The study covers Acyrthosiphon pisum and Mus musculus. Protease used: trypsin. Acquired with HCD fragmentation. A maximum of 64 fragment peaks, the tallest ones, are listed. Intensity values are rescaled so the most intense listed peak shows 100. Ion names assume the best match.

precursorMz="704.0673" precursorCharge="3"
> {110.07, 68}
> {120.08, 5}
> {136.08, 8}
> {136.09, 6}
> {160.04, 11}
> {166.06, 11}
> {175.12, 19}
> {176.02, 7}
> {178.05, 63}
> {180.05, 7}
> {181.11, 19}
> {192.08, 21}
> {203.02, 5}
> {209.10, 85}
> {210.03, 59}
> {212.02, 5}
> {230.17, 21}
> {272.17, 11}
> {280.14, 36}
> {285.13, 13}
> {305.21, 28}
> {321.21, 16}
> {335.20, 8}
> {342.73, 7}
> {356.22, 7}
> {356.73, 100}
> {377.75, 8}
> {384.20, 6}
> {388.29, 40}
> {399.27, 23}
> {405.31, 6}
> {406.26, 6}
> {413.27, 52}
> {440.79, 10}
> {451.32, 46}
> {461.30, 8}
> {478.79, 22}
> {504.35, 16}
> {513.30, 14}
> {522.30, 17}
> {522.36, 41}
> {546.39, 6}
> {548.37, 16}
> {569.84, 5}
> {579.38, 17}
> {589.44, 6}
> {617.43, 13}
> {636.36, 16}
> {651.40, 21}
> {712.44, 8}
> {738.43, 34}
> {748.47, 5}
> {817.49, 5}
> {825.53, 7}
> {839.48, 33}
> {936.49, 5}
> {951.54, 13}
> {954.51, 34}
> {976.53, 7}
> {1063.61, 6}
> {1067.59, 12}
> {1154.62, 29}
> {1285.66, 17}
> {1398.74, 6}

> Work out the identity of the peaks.
110.07 imm(H), 181.11 a2, 209.10 b2, 280.14 b3, 305.21 whole tag, 356.73 b4 2+, 413.27 b5 2+, 451.32 y1, 478.79 b6 2+, 504.35 y2-H2O, 513.30 b7-H2O 2+, 522.30 b7 2+, 522.36 y2, 546.39 int(K[TMTpro]I), 569.84 b8-H2O 2+, 617.43 int(AK[TMTpro]I), 636.36 b9 2+, 651.40 y3, 712.44 b4, 738.43 y4, 748.47 int(AK[TMTpro]IM), 825.53 b5, 839.48 y5, 936.49 y6-H2O, 951.54 y12 2+, 954.51 y6, 1067.59 y7, 1154.62 y8, 1285.66 y9, 1398.74 y10

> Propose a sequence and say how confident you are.
AHAK[TMTpro]IMSIDTSEAK[TMTpro]
Confidence: very high, 99%

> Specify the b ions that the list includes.
b2, b3, b4, b5, b6, b7 and b9.

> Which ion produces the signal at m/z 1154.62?
m/z 1154.62 corresponds to y8, i.e. the last 8 residues (SIDTSEAK), charge 1+.

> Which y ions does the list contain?
y1, y2, y3, y4, y5, y6, y7, y8, y9, y10 and y12.

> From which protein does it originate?
Xanthine dehydrogenase/oxidase (Xdh, Q00519, Mus musculus), residues 616 to 629.